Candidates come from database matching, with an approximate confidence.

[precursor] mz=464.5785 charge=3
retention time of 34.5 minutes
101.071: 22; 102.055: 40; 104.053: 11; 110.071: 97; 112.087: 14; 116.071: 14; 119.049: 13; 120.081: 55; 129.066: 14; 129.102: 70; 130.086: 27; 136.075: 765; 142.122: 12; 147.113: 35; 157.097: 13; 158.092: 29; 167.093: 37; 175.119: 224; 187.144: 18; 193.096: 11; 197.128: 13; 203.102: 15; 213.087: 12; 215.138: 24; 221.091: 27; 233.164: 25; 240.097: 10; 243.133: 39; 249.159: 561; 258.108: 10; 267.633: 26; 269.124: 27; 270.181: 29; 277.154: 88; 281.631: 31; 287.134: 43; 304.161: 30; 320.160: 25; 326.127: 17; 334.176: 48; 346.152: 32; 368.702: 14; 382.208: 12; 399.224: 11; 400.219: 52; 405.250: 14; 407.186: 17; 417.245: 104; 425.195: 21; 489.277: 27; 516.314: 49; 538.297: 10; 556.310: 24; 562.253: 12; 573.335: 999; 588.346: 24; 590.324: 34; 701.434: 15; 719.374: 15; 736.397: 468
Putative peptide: H[Carbamidomethyl]MVHELVSNLR (very low); [Carbamidomethyl]-HMVHELVSNLR (very low); HM[Carbamidomethyl]VHELVSNLR (very low)
Neutral mass: 1390.714 Da
Explained peaks (top candidate):
- 102.055: immonium E
- 104.053: immonium M
- 110.071: immonium H
- 112.087: immonium R-NH3
- 158.092: y1-NH3
- 167.093: a1
- 175.119: y1
- 281.631: b4 2+
- 326.127: b2
- 346.152: b5 2+
- 407.186: b3-H2O
- 425.195: b3
- 489.277: y4
- 562.253: b4
- 588.346: y5
- 701.434: y6

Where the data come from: Organism of origin: Escherichia coli. Protein digestion was performed with trypsin. The peptide ions were fragmented by HCD; the mass spectrometer was Q Exactive.